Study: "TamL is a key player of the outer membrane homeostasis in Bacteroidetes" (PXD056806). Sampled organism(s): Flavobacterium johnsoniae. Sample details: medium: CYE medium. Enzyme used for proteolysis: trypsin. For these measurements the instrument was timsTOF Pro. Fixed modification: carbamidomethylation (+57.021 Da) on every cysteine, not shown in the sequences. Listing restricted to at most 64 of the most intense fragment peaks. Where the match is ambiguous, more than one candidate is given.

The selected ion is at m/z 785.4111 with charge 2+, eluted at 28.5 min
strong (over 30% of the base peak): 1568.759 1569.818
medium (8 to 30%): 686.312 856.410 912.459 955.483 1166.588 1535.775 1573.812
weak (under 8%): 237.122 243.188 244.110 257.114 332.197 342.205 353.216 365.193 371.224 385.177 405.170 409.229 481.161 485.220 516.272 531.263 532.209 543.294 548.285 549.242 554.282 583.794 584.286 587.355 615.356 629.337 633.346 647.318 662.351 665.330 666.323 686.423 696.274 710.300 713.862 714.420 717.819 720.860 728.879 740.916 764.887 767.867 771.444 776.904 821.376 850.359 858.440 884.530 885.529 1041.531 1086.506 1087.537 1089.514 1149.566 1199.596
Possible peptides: {"LKEIMVGIHNQCK": "99%"}
Modified residues: only the fixed ones | Share of listed intensity explained: 42% | Bond coverage: 8 of 12 | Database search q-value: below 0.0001 | Measured neutral mass: 1568.808 Da | Residues whose order the peaks leave open: K2-E3, N10-K13
Identified fragments: 353.216 b3-H2O, 371.224 b3, 532.209 y4-NH3, 549.242 y4, 615.356 b5, 686.312 y5, 686.423 a6, 714.420 b6, 728.879 y12(2+), 771.444 b7, 776.904 p-NH3(2+), 856.410 y7, 884.530 b8, 955.483 y8, 1086.506 y9, 1199.596 y10, 1569.818 p